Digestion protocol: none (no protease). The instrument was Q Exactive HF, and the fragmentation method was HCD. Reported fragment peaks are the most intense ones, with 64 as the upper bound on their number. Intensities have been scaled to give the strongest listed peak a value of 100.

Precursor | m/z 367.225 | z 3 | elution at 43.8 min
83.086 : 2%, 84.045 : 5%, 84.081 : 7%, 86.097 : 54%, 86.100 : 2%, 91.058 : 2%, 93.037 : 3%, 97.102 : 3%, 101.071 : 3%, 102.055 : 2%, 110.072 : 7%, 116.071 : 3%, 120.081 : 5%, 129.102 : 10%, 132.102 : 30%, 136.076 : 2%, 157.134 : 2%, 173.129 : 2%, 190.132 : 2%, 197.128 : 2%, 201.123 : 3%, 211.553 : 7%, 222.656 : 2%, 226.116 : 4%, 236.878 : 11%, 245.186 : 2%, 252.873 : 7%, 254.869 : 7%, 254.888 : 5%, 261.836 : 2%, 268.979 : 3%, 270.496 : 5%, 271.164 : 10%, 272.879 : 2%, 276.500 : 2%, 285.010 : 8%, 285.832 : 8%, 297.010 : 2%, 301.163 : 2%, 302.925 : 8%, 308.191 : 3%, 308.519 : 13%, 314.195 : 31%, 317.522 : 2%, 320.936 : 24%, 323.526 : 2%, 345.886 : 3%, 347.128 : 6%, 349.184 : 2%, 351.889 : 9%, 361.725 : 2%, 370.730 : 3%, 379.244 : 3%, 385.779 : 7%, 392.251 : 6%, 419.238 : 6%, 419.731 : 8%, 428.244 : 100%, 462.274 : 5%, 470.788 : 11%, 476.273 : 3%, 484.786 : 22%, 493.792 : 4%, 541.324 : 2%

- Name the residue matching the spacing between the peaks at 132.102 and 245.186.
  The step is 113.084; leucine or isoleucine (L/I) has residue mass 113.084 and matches it.

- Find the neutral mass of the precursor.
  1098.653 Da, obtained as 3 × (m/z − 1.00728).

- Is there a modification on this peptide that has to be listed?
  None to report.

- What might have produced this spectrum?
  RLRDKADLL
Assignment confidence: 0.95

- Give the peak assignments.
  428.244,b(7)(2+)
86.097,immonium L/I
132.102,y(1)
484.786,b(8)(2+)
271.164,b(4)(2+)
419.731,b(7)-17(2+)
84.081,immonium K-17
419.238,b(7)-18(2+)
476.273,b(8)-17(2+)
370.730,b(6)(2+)
245.186,y(2)
541.324,b(4)
361.725,b(6)-18(2+)